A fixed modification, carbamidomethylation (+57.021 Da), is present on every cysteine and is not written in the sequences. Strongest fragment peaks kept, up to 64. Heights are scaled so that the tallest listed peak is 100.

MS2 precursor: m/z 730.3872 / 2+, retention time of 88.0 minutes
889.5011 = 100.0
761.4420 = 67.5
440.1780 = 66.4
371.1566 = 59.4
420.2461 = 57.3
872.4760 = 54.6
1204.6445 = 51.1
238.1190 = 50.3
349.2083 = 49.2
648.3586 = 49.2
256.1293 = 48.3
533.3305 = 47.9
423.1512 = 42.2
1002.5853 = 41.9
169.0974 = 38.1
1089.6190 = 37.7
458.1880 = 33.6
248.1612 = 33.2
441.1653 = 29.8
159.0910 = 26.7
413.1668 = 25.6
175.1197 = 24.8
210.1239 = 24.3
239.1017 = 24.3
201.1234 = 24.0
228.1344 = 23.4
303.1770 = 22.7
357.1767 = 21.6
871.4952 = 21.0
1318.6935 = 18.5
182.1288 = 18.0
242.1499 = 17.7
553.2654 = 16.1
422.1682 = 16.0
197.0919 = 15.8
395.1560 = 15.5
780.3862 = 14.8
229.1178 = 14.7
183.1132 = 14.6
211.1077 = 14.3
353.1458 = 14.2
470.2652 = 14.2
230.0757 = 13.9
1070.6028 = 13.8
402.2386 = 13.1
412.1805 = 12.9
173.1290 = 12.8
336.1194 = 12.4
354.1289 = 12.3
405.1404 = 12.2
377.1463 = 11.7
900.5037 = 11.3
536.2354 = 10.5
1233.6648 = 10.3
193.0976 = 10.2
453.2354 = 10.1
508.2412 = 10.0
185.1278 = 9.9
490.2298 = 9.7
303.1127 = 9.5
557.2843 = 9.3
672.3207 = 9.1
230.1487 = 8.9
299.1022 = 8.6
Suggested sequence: (ac)-VNDSIQLDIATTK (moderate, 70%)
Fragment ions:
248.1612 y2+
349.2083 y3+
420.2461 y4+
533.3305 y5+
648.3586 y6+
761.4420 y7+
889.5011 y8+
1002.5853 y9+
1089.6190 y10+
1204.6445 y11+
1318.6935 y12+
256.1293 b2+
371.1566 b3+
458.1880 b4+
230.1487 y2-H2O+
402.2386 y4-H2O+
871.4952 y8-H2O+
872.4760 y8-NH3+
238.1190 b2-H2O+
239.1017 b2-NH3+
353.1458 b3-H2O+
354.1289 b3-NH3+
440.1780 b4-H2O+
441.1653 b4-NH3+
553.2654 b5-H2O+
228.1344 a2+
173.1290 int. SI-CO
183.1132 int. SI-H2O
185.1278 int. IA
201.1234 int. SI
229.1178 int. LD
230.0757 int. ND
242.1499 int. IQ
357.1767 int. QLD
470.2652 int. IQLD

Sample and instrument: The sample comes from Bombyx mori. Sample details: material: whole animal; time: egg, freshly laid (white); stage: egg. The proteins had been digested by trypsin. The fragmentation method was HCD, and the measurements were made on Orbitrap Exploris 480.